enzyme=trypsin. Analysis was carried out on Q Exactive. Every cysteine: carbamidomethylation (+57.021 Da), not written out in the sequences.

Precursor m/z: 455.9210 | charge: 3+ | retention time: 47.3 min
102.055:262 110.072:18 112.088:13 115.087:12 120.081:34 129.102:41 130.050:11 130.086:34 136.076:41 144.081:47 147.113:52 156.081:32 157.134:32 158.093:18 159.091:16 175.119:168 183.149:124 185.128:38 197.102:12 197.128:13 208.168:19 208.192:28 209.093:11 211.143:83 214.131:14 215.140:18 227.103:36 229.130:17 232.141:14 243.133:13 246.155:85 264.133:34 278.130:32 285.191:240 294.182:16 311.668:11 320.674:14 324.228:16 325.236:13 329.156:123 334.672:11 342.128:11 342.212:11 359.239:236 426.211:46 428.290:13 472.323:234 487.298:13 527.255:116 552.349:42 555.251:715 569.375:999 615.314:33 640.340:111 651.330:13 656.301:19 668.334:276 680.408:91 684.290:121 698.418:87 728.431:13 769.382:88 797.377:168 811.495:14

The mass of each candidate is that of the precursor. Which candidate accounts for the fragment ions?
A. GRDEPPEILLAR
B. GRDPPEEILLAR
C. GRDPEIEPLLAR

GRDPEIEPLLAR, choice C. Matched b and y ions per candidate: 9 for A, 7 for B and 16 for C.

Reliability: near certain
Fragment annotation: immonium E 102.055; immonium R-17 112.088; int(LA-28) 157.134; y(1)-17 158.093; y(1) 175.119; int(PL-28) 183.149; int(LA) 185.128; b(2)-17 197.102; int(PE-18) 209.093; int(PL) 211.143; b(2) 214.131; int(EI-28) 215.140; int(PE) 227.103; y(2)-17 229.130; int(EI) 243.133; y(2) 246.155; b(5)^2 278.130; y(5)^2 285.191; int(PLL) 324.228; b(3) 329.156; b(6)^2 334.672; int(DPE) 342.128; y(3)-17 342.212; y(3) 359.239; b(4) 426.211; y(4) 472.323; a(5) 527.255; y(5)-17 552.349; b(5) 555.251; y(5) 569.375; a(6) 640.340; b(6) 668.334; y(6)-18 680.408; y(6) 698.418; a(7) 769.382; b(7) 797.377; y(7) 811.495